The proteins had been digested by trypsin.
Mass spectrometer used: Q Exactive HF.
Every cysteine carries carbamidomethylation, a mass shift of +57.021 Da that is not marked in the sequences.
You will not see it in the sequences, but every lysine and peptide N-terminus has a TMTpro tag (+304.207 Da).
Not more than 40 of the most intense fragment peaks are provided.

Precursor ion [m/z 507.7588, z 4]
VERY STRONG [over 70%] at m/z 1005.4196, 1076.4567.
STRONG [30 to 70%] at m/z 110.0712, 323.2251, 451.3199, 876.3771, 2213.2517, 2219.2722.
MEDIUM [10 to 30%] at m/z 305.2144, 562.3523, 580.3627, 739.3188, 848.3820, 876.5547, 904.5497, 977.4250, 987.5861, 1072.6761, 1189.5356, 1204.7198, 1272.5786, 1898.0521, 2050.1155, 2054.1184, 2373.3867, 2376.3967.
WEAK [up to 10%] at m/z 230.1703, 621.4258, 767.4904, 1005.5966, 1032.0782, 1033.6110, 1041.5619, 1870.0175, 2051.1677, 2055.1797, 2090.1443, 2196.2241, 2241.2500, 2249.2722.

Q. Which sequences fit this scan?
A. CGCGHEALTGTEK (prob. 0.99)

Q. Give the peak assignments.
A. 451.3199 (y1+ +K), 580.3627 (y2+ +E), 739.3188 (b4+), 876.3771 (b5+ +H), 1005.4196 (b6+ +E), 1076.4567 (b7+ +A), 1189.5356 (b8+ +L), 562.3523 (y2-H2O+), 1005.5966 (y7-H2O+), 1272.5786 (b9-H2O+), 848.3820 (a5+), 977.4250 (a6+), 110.0712 (imm(H)), 305.2144 (cleaved tag)

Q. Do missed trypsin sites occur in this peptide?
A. None present.

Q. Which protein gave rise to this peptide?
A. Myelin proteolipid protein (Plp1, P60203), residues 33 to 45; it is shared, with other genes numbering 1.

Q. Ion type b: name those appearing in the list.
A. b4, b5, b6, b7 and b8.